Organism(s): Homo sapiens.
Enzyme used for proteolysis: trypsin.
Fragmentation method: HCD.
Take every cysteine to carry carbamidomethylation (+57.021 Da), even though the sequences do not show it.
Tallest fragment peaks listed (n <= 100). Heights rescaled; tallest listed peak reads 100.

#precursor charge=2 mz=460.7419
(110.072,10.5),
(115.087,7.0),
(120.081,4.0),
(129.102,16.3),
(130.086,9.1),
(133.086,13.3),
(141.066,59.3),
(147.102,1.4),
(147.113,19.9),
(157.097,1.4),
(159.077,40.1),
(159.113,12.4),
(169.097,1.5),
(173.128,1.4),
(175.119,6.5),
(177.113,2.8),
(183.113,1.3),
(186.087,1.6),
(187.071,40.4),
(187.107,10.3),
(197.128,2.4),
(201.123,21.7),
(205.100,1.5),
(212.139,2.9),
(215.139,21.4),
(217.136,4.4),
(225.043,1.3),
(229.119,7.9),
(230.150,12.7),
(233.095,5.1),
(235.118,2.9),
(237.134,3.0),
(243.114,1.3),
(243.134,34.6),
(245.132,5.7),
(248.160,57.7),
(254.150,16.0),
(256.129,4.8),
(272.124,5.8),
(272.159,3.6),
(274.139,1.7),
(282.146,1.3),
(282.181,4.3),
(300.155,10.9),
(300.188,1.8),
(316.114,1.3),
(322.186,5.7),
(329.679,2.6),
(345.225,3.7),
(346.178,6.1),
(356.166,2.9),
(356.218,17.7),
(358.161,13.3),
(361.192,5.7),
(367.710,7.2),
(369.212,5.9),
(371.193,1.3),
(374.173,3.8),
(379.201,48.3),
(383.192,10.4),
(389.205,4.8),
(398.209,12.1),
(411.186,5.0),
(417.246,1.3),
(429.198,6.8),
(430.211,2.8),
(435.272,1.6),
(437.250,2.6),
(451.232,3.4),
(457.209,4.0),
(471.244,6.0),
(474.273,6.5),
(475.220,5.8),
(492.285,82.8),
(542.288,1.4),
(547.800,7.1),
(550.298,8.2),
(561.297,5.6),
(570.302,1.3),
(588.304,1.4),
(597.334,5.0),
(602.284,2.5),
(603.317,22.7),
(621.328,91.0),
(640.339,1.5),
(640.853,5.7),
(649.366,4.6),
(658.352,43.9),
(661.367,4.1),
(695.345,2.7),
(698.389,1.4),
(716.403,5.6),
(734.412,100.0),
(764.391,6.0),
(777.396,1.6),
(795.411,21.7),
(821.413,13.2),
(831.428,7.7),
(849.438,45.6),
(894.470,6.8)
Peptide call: AN[Deamidated]LEIMTK
Reliability: confident
PTMs: deamidation on N2; Organism: Homo sapiens; Order not fixed by the main ion series: none
Assigned peaks: 129.102 [y1-H2O], 130.086 [y1-NH3], 147.113 [y1], 159.077 [a2], 187.071 [b2], 201.123 [N[Deamidated]L-CO internal], 205.100 [MT-CO internal], 215.139 [LE-CO internal], 217.136 [IM-CO internal], 229.119 [N[Deamidated]L internal], 230.150 [y2-H2O], 233.095 [MT internal], 243.134 [LE internal], 245.132 [IM internal], 248.160 [y2], 272.159 [a3], 282.146 [b3-H2O], 300.155 [b3], 346.178 [IMT internal], 356.166 [EIM-H2O internal], 356.218 [LEI internal], 358.161 [N[Deamidated]LE internal], 361.192 [y3-H2O], 367.710 [y6++], 374.173 [EIM internal], 379.201 [y3], 411.186 [b4-H2O], 429.198 [b4], 471.244 [N[Deamidated]LEI internal], 474.273 [y4-H2O], 475.220 [EIMT internal], 492.285 [y4], 603.317 [y5-H2O], 621.328 [y5], 716.403 [y6-H2O], 734.412 [y6], 831.428 [y7-H2O], 849.438 [y7]